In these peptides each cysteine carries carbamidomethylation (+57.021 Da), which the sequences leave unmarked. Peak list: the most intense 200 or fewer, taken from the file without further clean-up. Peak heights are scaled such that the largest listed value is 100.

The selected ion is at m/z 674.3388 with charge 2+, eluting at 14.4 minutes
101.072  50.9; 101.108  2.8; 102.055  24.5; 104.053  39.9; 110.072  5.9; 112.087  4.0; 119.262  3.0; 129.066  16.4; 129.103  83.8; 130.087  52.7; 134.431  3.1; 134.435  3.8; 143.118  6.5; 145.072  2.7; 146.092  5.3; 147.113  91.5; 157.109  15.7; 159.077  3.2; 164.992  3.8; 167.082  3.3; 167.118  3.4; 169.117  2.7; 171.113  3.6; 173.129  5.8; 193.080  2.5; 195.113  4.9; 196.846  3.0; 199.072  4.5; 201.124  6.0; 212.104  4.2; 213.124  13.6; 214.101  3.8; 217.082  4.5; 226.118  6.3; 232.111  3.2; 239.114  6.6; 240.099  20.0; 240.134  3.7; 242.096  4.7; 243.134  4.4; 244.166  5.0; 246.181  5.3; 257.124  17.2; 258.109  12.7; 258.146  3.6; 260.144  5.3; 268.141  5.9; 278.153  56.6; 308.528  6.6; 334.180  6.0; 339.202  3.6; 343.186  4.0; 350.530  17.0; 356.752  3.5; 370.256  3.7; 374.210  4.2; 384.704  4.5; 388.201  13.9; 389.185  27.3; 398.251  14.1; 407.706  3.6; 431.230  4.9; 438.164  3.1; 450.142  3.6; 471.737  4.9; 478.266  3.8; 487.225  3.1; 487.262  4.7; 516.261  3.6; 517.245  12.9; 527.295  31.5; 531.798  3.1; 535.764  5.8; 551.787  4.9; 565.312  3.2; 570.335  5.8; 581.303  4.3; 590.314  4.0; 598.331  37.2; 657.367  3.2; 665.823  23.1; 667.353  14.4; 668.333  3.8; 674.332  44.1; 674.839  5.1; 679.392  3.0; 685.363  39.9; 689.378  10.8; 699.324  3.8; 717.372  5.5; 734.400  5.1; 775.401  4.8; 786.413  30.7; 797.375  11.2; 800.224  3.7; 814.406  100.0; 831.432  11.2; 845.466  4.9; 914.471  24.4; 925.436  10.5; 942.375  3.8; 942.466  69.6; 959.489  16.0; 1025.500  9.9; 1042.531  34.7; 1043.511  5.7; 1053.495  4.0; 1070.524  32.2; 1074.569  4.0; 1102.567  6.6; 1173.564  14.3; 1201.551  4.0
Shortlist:
1) RQLEASEQQMK (99%)
PTMs: none
Cleavages seen: 8 of 10
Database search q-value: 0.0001
Species: Mus musculus
Precursor neutral mass: 1346.663 Da
Interpreted peaks: 101.072 [imm. Q]; 101.108 [imm. K]; 102.055 [imm. E]; 104.053 [imm. M]; 112.087 [imm. R-NH3]; 129.103 [y1-H2O]; 130.087 [y1-NH3]; 147.113 [y1]; 159.077 [int(AS)]; 199.072 [int(SE-H2O)]; 217.082 [int(SE)]; 240.099 [int(EQ-H2O)]; 243.134 [int(LE)]; 257.124 [int(QQ)]; 258.109 [int(EQ)]; 260.144 [y2-H2O]; 268.141 [b2-NH3]; 278.153 [y2]; 334.180 [b6-H2O(2+)]; 343.186 [b6(2+)]; 370.256 [a3]; 388.201 [y3-H2O]; 389.185 [y3-NH3]; 398.251 [b3]; 407.706 [b7(2+)]; 471.737 [b8(2+)]; 516.261 [y4-H2O]; 517.245 [y4-NH3]; 527.295 [b4]; 535.764 [b9(2+)]; 570.335 [a5]; 581.303 [b5-NH3]; 598.331 [b5]; 657.367 [a6]; 665.823 [p-NH3(2+)]; 667.353 [b6-H2O]; 668.333 [b6-NH3]; 685.363 [b6]; 786.413 [a7]; 797.375 [b7-NH3]; 814.406 [b7]; 914.471 [a8]; 925.436 [b8-NH3]; 942.466 [b8]; 1042.531 [a9]; 1053.495 [b9-NH3]; 1070.524 [b9]; 1173.564 [y10-H2O]

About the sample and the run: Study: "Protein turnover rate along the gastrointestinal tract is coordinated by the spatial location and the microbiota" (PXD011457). The sample analysed here came from Mus musculus. Conditions of this sample: fraction: SAX fraction pH 11. Digestion was done with trypsin. Fragmented by HCD.